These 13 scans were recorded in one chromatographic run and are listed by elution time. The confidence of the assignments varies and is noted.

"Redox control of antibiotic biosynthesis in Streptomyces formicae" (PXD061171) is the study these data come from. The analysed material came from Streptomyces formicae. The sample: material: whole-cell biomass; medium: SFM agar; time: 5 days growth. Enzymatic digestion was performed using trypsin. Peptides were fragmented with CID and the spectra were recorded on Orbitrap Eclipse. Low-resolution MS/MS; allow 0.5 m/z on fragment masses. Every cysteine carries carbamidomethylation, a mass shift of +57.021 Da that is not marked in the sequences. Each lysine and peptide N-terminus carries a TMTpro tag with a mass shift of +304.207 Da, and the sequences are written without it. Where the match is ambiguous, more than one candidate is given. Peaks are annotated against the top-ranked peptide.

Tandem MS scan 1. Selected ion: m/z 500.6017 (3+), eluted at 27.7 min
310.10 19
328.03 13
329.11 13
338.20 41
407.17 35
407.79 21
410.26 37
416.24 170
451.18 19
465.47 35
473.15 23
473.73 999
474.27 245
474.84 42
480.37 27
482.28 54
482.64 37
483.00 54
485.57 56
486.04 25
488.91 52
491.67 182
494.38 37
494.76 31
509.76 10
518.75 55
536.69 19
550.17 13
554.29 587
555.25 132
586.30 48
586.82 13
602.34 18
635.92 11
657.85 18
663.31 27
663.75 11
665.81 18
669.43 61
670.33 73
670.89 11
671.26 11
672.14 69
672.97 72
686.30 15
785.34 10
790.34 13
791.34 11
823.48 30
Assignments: b5++ (416.24); b6++ (473.73); y5 (554.29); y5 isotope (555.25); b8++ (586.30); b10++ (663.31); y6 (669.43)
Possible peptides:
#1 GTRPDDPQPGR (medium)

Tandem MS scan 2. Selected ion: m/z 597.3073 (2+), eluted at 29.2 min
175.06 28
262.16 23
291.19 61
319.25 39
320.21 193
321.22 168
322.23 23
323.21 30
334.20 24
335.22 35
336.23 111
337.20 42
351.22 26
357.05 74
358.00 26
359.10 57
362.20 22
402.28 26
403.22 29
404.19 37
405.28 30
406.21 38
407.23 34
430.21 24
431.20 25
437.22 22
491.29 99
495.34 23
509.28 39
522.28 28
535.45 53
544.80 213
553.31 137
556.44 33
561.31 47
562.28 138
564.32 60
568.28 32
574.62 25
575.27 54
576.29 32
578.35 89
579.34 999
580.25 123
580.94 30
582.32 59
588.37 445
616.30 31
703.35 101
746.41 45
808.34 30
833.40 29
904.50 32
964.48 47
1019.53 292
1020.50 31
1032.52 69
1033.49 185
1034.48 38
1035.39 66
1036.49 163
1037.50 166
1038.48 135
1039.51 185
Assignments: y1 (175.06); a1 (334.20); b1 (362.20); y4-H2O (430.21); y4-NH3 (431.20); b2 (491.29); b3 (578.35); p-H2O++ (588.37); y6 (616.30); y7 (703.35); b5 (746.41); b6 (833.40); b7 (904.50); b8 (1019.53); b8 isotope (1020.50)
Possible peptides:
#1 GESPASADR (fairly high)
Matched intensity: 23%; Backbone bonds with an ion: 7 of 8

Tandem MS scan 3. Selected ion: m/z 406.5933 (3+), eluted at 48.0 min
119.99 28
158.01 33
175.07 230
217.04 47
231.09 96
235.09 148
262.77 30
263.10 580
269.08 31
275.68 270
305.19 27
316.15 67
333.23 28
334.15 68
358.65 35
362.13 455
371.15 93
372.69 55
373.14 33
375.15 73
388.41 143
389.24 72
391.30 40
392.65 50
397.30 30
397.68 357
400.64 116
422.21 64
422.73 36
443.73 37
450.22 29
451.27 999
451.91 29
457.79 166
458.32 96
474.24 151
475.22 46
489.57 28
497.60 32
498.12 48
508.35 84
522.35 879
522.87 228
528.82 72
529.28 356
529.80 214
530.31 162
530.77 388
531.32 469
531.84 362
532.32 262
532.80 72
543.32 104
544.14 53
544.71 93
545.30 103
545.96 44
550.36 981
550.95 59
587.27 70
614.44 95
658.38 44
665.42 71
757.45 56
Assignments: y1 (175.07); b1++ (231.09); y3 (375.15); p-H2O+++ (400.64); b6++ (457.79); y4 (474.24); y4 isotope (475.22); b7++ (522.35); b2-NH3 (543.32); y5 (587.27); b3-NH3 (614.44); y6 (658.38); y7 (757.45)
Possible peptides:
#1 RVALVAER (high)
Matched intensity: 21%; Backbone bonds with an ion: 7 of 7

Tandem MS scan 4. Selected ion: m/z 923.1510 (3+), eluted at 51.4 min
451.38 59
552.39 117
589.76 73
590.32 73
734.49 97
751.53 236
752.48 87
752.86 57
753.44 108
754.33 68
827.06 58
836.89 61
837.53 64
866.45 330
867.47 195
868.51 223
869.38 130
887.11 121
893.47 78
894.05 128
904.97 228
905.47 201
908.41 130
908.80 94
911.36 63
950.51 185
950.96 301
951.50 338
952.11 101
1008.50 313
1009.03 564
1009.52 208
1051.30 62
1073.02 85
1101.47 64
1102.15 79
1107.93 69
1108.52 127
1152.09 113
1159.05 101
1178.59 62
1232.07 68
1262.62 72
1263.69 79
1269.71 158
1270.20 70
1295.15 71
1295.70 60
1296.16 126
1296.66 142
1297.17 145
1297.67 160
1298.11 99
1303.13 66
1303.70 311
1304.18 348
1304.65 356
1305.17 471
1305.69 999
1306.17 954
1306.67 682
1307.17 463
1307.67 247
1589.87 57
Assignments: nothing assigned
Possible peptides: not identified

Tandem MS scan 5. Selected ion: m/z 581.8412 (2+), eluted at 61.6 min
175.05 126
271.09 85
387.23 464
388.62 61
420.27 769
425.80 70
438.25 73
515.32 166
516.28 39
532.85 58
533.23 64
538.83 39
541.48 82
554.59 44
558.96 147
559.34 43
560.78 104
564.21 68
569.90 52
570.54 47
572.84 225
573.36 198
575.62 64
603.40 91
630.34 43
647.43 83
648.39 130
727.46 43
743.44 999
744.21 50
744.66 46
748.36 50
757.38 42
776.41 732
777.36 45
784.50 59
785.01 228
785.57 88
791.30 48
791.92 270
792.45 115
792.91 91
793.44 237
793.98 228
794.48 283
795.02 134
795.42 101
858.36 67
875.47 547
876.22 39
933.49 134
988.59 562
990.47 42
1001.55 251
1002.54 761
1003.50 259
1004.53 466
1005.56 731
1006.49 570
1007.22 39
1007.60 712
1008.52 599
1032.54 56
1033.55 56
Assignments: y1 (175.05); y2-NH3 (271.09); y3 (387.23); b1 (420.27); b2-H2O (515.32); b2 (533.23); p-H2O++ (572.84); b3 (647.43); y6 (743.44); b4 (776.41); b4 isotope (777.36); b5-NH3 (858.36); b5 (875.47); b6 (988.59)
Possible peptides:
#1 DLNEVIR (fairly high)
Matched intensity: 37%; Backbone bonds with an ion: 6 of 6

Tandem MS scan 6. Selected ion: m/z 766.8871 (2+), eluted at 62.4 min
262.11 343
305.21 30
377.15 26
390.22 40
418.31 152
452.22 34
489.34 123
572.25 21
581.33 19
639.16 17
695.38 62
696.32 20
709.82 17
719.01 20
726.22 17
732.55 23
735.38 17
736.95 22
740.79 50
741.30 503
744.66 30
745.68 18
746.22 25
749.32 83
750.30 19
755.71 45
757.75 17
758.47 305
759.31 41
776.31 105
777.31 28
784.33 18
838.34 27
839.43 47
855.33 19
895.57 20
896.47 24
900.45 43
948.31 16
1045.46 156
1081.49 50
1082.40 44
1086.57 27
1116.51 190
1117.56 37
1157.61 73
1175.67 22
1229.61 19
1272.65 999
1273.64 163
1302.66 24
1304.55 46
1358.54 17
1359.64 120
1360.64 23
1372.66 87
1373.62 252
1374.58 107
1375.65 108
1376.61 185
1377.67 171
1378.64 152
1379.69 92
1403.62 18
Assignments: b1 (452.22); y4 (581.33); b3 (695.38); b3 isotope (696.32); y7 (838.34); b5 (895.57); y9 (1081.49)
Possible peptides:
#1 FNESLGQYDR (low)

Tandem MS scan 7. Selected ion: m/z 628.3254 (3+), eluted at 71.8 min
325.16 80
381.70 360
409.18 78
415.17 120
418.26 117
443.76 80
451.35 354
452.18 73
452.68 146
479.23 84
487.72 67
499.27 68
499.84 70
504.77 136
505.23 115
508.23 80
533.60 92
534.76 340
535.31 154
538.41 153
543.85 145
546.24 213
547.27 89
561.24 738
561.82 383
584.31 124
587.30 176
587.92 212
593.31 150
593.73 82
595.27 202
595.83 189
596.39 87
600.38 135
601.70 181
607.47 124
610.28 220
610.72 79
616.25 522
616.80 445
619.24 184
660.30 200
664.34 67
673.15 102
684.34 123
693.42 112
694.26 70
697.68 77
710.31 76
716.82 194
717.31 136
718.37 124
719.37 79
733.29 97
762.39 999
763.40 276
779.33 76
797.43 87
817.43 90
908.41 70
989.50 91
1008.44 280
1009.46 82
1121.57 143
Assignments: b4++ (409.18); b5++ (452.68); y4 (508.23); y5-H2O (561.24); b8++ (595.27); b11++ (762.39); b4 (817.43); y8 (908.41)
Possible peptides:
#1 EFHVSATLDAFEGR (low)

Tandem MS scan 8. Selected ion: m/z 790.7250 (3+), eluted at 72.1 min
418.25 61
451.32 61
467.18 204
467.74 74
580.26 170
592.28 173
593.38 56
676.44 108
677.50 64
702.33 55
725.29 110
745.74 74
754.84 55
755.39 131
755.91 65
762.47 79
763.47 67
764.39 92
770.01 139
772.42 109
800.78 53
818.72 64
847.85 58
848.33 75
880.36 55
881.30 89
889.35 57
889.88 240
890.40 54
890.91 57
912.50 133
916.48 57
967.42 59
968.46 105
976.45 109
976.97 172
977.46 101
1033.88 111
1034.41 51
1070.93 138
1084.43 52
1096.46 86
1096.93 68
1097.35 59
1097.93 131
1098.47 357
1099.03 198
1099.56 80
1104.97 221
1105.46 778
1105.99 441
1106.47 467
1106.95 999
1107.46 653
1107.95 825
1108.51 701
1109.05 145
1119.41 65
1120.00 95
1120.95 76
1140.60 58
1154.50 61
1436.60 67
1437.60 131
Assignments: nothing assigned
Possible peptides: unknown

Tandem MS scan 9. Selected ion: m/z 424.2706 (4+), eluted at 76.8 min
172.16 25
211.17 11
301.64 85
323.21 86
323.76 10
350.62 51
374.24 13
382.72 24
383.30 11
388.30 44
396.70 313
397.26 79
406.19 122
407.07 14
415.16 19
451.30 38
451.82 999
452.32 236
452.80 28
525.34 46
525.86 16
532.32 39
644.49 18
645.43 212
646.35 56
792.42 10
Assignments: nothing assigned
Possible peptides: no confident match

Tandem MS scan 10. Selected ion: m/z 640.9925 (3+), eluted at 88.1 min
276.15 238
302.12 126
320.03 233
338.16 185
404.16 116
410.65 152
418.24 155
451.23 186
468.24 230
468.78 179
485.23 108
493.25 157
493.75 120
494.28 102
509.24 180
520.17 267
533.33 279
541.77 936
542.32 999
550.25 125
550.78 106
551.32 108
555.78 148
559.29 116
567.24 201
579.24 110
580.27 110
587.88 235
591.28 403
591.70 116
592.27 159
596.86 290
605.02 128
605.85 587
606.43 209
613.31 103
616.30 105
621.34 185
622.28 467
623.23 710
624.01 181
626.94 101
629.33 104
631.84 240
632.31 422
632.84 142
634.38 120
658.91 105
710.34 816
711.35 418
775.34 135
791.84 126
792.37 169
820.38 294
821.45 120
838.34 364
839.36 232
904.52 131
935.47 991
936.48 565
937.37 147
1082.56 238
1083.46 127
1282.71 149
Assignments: nothing assigned
Possible peptides: not identified

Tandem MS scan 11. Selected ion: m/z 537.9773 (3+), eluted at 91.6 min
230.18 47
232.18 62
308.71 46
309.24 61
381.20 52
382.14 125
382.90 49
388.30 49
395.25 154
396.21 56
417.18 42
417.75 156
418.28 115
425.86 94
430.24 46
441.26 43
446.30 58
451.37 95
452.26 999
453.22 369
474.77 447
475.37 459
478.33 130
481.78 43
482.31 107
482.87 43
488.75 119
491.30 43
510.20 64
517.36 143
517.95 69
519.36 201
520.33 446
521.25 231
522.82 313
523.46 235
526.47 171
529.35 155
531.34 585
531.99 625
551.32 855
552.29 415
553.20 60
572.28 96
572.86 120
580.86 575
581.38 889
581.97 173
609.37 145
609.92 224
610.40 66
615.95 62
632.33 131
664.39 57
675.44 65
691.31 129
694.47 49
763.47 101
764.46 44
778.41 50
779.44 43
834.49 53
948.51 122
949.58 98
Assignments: nothing assigned
Possible peptides: no reliable match

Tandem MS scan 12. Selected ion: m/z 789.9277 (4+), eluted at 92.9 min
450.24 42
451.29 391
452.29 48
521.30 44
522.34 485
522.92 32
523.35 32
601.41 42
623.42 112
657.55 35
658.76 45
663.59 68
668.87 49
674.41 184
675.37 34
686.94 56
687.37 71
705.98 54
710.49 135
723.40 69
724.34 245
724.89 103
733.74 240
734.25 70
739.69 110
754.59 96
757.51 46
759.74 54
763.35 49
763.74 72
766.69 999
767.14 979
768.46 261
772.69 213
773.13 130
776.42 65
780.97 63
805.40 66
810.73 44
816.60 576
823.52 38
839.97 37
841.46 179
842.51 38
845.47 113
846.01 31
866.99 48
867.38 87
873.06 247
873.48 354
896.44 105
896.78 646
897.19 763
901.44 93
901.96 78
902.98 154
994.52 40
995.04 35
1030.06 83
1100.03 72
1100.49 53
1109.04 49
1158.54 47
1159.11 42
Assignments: nothing assigned
Possible peptides: none found

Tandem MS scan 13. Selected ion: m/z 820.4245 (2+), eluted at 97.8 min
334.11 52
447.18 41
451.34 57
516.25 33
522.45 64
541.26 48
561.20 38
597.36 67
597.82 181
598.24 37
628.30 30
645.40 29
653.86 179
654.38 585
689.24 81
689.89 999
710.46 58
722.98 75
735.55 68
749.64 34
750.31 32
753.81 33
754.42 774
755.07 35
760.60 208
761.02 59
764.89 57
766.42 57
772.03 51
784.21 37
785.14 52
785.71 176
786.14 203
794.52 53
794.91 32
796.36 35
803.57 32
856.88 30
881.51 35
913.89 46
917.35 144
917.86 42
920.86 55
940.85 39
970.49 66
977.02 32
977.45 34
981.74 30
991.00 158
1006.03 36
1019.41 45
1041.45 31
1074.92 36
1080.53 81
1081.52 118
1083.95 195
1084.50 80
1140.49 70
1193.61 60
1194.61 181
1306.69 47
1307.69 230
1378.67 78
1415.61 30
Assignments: y3 (334.11); y4 (447.18); b7 (1080.53); b8 (1193.61); b9 (1306.69)
Possible peptides:
#1 VFDDADILLAED (low)